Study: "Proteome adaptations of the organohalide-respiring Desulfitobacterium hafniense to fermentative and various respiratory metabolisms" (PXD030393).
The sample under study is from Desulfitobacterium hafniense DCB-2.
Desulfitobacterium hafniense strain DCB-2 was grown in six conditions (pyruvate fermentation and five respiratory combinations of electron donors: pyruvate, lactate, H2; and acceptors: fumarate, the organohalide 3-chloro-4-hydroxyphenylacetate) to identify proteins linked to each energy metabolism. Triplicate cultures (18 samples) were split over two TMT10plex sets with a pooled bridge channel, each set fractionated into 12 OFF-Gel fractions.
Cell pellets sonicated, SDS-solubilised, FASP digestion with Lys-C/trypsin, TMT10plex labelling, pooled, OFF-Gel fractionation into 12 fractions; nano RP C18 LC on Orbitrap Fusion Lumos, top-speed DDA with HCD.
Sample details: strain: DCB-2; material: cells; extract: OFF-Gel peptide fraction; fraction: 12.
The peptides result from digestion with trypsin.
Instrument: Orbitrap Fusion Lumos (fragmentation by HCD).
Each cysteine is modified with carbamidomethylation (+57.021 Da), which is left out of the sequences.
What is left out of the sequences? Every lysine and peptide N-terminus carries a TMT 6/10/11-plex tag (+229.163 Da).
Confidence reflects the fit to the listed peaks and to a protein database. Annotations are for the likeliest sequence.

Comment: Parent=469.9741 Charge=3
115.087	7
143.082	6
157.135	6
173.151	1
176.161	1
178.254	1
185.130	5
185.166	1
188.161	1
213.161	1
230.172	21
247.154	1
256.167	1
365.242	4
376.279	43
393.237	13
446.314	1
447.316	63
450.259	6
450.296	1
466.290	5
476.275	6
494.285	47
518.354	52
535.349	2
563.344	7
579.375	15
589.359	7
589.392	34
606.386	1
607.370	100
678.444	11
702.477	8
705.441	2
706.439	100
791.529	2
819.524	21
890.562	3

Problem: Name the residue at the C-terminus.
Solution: Lysine, symbol K.

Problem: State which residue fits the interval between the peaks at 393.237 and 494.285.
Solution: gap=101.048; residue=threonine (T); residue mass=101.048

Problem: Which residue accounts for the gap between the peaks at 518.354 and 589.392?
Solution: They sit 71.038 apart, and that matches alanine (A) (residue mass 71.037).

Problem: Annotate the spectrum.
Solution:
- y1, 376.279
- y2, 447.316
- y3, 518.354
- y4, 589.392
- y5, 702.477
- b1, 393.237
- b2, 494.285
- b3, 607.370
- b4, 706.439
- b5, 819.524
- b6, 890.562
- b2-18, 476.275
- b3-18, 589.359
- a1, 365.242
- a2, 466.290
- a3, 579.375
- a4, 678.444
- a5, 791.529
- AA-28 internal, 115.087
- AA internal, 143.082
- LA-28 internal, 157.135
- LA internal, 185.130
- LV-28 internal, 185.166
- LV internal, 213.161
- LAA internal, 256.167
- intact tag, 230.172

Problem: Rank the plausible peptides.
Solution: YTLVLAAAK - 0.99

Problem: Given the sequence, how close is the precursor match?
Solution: Calculated m/z 469.9707 implies an error of +7.2 ppm.

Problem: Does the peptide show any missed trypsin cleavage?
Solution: Missed sites: 0.